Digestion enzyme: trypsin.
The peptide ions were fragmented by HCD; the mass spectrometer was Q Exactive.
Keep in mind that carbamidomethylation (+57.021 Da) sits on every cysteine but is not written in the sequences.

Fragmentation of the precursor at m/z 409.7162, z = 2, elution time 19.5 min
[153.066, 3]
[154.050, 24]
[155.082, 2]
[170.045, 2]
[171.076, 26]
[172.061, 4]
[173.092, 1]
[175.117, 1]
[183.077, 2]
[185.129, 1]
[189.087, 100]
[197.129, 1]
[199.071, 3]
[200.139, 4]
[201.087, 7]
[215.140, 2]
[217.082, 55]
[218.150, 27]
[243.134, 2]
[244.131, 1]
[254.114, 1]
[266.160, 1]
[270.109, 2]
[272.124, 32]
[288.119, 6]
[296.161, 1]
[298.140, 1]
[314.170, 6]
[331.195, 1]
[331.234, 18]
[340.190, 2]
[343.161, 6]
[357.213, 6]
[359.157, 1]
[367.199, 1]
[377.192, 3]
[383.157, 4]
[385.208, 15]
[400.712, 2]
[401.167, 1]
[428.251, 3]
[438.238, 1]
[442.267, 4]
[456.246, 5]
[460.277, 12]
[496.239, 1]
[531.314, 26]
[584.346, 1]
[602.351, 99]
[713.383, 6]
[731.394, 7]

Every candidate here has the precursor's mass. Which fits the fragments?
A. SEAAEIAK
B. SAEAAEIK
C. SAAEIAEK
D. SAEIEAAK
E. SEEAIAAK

Option A. How many b and y ions does each candidate match? 10 for A, 6 for B, 3 for C, 5 for D and 4 for E.

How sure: 99%
Assigned peaks:
internal EA-CO: 173.092
internal EA-H2O: 183.077
internal IA: 185.129
a2: 189.087
b2-H2O: 199.071
y2-H2O: 200.139
internal EA: 201.087
internal EI-CO: 215.140
b2: 217.082
y2: 218.150
internal EI: 243.134
internal EAA-H2O: 254.114
y5^2+: 266.160
b3-H2O: 270.109
internal EAA: 272.124
b3: 288.119
internal AEI-H2O: 296.161
internal AEI: 314.170
y3: 331.234
b4: 359.157
internal AAEI: 385.208
p-H2O^2+: 400.712
internal EAAE: 401.167
y4-H2O: 442.267
y4: 460.277
y5: 531.314
y6-H2O: 584.346
y6: 602.351
y7-H2O: 713.383
y7: 731.394